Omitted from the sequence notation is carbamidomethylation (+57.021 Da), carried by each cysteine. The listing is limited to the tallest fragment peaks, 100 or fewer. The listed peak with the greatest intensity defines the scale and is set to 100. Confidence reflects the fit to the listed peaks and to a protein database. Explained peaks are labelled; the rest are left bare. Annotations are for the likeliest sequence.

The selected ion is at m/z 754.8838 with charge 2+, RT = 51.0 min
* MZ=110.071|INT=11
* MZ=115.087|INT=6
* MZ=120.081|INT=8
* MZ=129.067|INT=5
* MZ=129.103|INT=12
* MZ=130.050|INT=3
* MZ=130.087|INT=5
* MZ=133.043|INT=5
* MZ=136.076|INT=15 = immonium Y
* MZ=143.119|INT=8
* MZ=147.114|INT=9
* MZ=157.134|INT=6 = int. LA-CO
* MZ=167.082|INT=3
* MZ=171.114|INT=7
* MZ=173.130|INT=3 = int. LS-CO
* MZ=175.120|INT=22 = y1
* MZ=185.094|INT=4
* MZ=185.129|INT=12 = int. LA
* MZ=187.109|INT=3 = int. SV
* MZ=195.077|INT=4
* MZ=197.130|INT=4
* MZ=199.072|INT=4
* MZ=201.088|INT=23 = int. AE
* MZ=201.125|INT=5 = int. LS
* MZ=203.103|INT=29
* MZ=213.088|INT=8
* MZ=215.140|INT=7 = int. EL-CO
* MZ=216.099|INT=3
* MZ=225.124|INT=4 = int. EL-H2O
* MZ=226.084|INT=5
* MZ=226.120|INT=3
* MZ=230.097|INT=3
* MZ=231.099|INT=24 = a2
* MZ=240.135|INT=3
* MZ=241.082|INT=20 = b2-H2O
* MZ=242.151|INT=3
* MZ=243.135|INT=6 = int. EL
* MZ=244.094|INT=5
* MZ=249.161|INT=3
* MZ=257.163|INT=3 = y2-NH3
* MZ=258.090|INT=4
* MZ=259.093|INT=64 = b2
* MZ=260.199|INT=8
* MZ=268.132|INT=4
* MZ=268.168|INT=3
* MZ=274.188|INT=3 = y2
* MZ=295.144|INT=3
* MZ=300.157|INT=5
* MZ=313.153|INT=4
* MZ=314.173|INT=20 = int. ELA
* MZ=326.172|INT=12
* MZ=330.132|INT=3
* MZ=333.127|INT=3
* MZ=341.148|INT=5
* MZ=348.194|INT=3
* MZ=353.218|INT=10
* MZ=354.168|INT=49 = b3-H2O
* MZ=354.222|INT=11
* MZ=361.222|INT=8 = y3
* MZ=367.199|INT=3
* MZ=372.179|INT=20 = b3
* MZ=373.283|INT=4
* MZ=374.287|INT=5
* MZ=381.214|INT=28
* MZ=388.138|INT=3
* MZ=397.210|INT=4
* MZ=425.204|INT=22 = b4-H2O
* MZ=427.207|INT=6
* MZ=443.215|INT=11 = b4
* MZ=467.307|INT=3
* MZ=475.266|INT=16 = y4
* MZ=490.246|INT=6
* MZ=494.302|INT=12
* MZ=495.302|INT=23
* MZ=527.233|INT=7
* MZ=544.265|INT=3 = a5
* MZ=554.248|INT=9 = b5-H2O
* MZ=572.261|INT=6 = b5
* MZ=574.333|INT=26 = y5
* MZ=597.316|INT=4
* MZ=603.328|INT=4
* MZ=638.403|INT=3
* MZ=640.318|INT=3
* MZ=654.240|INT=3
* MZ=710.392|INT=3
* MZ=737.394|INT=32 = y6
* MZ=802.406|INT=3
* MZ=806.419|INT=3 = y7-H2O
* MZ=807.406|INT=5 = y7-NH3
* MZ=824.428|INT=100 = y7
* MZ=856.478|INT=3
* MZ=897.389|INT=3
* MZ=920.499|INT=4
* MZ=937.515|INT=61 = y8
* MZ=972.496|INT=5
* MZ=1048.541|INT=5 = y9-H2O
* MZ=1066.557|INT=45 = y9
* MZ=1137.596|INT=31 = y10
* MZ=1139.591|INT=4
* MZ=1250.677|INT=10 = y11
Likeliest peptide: EELAELSYVNSVR
Probability correct: 0.99
Monoisotopic mass: 1507.7518 Da
Backbone bonds with an ion: 11 of 12
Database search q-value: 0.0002
Neutral mass: 1507.753 Da
Residues whose order the peaks leave open: none
Further peaks fit a co-eluting peptide: ENPTSPSQPCCTALQHADFACLCGYK, charge 4, m/z 753.82; its peaks: y1 147.11 | b2 244.09 | b3 341.15 | y3 367.20 | y4 527.23 | y5 640.32

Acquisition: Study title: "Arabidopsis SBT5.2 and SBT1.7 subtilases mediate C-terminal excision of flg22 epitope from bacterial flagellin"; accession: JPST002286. Proteins were proteolysed with trypsin. Spectra from Q Exactive, fragmentation method HCD.